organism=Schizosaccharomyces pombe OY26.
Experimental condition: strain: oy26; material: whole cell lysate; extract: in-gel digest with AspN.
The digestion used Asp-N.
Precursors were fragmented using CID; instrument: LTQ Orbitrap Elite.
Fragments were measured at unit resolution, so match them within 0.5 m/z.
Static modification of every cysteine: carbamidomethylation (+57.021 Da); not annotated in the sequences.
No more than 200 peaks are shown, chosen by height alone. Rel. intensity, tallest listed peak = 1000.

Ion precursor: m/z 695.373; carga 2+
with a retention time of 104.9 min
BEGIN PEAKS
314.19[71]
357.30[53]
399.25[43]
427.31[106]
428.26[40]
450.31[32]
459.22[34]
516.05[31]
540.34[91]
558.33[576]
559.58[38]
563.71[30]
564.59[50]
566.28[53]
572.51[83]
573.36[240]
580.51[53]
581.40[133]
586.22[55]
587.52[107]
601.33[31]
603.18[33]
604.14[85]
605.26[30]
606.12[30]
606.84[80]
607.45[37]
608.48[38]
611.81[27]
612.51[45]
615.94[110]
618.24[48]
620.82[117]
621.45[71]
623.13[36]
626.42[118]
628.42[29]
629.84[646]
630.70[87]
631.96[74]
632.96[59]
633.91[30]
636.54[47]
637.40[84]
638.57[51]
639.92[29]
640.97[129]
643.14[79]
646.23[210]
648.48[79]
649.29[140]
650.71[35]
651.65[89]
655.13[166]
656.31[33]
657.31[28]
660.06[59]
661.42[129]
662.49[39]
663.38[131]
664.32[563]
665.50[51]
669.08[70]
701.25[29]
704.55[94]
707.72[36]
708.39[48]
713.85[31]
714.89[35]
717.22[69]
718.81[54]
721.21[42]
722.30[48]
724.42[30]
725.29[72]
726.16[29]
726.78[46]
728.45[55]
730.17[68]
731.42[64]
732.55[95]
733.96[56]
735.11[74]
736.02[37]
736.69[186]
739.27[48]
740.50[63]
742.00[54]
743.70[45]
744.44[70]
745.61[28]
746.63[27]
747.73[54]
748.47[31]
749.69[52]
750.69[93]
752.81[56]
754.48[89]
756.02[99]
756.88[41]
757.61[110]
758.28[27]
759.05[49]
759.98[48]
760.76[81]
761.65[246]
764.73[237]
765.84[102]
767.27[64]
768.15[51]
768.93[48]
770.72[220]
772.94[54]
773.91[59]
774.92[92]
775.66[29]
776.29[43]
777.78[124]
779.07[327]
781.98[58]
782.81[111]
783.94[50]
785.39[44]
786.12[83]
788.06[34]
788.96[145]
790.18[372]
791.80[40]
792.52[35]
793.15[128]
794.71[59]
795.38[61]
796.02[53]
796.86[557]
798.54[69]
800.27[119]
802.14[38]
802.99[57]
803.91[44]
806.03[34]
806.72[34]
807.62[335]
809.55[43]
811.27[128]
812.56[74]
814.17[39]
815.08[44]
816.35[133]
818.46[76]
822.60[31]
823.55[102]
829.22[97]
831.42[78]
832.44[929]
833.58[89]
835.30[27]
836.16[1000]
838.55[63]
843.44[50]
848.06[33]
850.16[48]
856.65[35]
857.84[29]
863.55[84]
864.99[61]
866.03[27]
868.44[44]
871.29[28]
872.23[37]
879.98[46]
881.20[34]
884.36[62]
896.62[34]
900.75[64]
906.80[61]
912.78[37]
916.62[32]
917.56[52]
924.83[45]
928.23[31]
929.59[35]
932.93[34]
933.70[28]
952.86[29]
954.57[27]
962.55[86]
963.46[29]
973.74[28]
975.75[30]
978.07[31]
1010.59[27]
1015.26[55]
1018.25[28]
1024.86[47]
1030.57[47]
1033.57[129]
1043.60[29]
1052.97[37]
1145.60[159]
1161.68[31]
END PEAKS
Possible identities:
1) DIQAPHGIPTDLL (confidence 99%)
PTMs: none | Bonds covered: 9 of 12 | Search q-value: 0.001 | Measured neutral mass: 1388.731 Da
What each peak is: y5-H2O+ at 540.34 | y5+ at 558.33 | y11++ at 581.40 | b12++ at 629.84 | y7+ at 728.45 | b8+ at 832.44 | b8+ iso1 at 833.58 | b9+ at 929.59 | y9+ at 962.55 | y9+ iso1 at 963.46 | b10+ at 1030.57 | y10+ at 1033.57 | b11+ at 1145.60 | y11+ at 1161.68